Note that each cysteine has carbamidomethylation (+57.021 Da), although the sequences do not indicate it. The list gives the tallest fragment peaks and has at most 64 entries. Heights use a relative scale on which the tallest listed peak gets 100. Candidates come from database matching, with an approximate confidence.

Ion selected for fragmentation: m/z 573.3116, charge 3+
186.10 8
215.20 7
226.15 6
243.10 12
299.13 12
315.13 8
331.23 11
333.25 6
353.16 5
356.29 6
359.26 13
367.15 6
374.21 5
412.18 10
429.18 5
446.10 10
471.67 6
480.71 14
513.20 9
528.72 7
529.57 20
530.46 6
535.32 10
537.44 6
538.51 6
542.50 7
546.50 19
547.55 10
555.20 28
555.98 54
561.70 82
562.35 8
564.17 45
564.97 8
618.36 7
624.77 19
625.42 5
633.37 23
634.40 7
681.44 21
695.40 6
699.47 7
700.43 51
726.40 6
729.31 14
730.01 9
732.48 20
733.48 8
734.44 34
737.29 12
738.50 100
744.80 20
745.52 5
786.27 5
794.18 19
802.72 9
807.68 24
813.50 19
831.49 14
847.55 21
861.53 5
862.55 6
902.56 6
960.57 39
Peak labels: 374.21 [y6++], 862.55 [y7], 624.77 [y10++], 681.44 [y11++], 738.50 [y12++], 802.72 [y13++], 243.10 [b2], 226.15 [b2-NH3], 215.20 [a2]
Call: NQNISYK[Label:13C(6)15N(2)]DLEDK[Label:13C(6)15N(2)]VK[Label:13C(6)15N(2)] (confidence 99%)
Modified residues: a heavy SILAC label on K7, a heavy SILAC label on K12 and a heavy SILAC label on K14
Share of listed intensity explained: 18%
Protein: 65 kDa membrane protein (NWMN_1872, A6QIG2)
Protein positions: 184-197
Residues whose order the peaks leave open: S5-K7, L9-K14

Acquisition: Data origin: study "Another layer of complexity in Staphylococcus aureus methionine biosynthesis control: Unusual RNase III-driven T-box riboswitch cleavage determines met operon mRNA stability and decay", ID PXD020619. The sample under study is from Staphylococcus aureus subsp. aureus str. Newman. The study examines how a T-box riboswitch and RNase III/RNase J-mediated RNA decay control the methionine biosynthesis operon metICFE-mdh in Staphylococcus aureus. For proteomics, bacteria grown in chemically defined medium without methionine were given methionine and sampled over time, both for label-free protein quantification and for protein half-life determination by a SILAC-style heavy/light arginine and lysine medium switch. The peptides result from digestion with trypsin. Fragmentation technique: CID. MS2 resolution: low (0.5 m/z tolerance).